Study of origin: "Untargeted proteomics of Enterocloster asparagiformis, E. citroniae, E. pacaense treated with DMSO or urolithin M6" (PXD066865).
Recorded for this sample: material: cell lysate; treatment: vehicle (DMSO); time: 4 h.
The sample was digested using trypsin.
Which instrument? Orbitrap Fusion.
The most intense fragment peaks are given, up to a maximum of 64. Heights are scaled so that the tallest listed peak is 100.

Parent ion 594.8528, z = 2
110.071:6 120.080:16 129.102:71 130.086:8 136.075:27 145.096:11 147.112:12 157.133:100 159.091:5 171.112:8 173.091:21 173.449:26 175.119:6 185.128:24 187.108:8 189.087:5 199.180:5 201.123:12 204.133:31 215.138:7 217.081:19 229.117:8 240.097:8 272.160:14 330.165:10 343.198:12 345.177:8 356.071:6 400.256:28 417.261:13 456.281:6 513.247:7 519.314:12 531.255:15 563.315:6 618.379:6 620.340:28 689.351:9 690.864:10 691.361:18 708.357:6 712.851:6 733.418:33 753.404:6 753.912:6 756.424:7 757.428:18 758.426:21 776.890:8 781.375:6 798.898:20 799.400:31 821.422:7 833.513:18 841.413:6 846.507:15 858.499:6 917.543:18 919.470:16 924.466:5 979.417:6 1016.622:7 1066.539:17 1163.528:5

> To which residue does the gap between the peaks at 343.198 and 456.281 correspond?
Subtraction gives 113.083, which matches the residue mass of leucine or isoleucine (L/I) (113.084).

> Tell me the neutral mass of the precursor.
Applying (m/z − 1.00728) × 2 yields 1187.691 Da.

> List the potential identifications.
TAVALLGYPVGK
Estimated confidence: secure

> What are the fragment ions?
{"129.102": "y1-H2O", "733.418": "y7", "204.133": "y2", "620.340": "y6", "400.256": "y4", "136.075": "immonium Y", "173.091": "b2", "917.543": "y9", "846.507": "y8", "272.160": "b3", "147.112": "y1", "343.198": "b4", "145.096": "a2", "130.086": "y1-NH3", "187.108": "y2-NH3", "1016.622": "y10", "456.281": "b5", "563.315": "y5"}

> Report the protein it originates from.
4-hydroxy-tetrahydrodipicolinate synthase (dapA, A0ABV1D5G0, Enterocloster hominis), residues 260 to 271; the same sequence is also encoded elsewhere (other genes: 1).